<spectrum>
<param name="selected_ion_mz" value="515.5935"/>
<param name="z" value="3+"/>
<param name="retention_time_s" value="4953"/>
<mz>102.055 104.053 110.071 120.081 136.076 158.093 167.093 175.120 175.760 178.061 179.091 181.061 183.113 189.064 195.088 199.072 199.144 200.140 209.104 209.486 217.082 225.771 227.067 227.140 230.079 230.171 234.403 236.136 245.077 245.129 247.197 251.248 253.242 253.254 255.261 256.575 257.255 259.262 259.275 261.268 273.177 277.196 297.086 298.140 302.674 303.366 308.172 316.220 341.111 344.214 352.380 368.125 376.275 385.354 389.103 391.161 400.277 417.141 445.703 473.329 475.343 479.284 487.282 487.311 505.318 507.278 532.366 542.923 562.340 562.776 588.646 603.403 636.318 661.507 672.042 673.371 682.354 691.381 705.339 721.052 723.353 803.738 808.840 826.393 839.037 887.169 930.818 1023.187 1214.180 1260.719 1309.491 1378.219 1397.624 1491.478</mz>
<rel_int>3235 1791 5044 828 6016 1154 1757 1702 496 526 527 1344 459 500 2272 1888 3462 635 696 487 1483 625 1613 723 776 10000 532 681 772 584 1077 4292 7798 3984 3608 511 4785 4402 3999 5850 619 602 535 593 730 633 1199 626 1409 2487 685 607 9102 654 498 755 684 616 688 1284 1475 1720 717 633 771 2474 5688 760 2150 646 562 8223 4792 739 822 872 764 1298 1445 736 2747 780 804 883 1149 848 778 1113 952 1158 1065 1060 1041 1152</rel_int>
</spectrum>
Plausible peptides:
  (+229.16)-NYESMEGEK(+229.16), 0.99
Modifications: a TMT 6/10/11-plex tag on the N-terminus and a TMT 6/10/11-plex tag on K9
Formula: C60[13C]8H107N13[15N]2O23S
Precursor mass error: -0.5 ppm
Share of listed intensity explained: 31%
Backbone bonds with an ion: 8 of 8
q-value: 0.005
Species: Mytilus galloprovincialis
Measured neutral mass: 1543.759 Da
Residues whose order the peaks leave open: none
Explained peaks: imm. E at 102.055, imm. M at 104.053, imm. Y at 136.076, intact tag at 230.171, a1 at 316.220, b1 at 344.214, y1 at 376.275, a2 at 479.284, y2-H2O at 487.311, y2 at 505.318, b2 at 507.278, y3 at 562.340, b3 at 636.318, y4-H2O at 673.371, y4 at 691.381, b4-H2O at 705.339, b4 at 723.353

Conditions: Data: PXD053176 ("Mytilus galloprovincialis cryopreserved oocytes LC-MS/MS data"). Origin (species): Mytilus galloprovincialis. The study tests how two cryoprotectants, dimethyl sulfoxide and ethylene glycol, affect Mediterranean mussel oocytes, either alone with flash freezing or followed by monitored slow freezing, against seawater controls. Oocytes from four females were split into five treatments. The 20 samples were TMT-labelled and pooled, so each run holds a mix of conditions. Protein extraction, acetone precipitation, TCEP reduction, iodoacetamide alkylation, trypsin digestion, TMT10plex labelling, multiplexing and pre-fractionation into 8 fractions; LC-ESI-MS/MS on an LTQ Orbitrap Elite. The sample: material: oocytes; multiplexed conditions: seawater control, DMSO 1.5 M, ethylene glycol 1.5 M, each cryoprotectant with flash freezing or monitored slow freezing; fraction: 2. Proteolysis: trypsin. Instrument: LTQ Orbitrap Elite.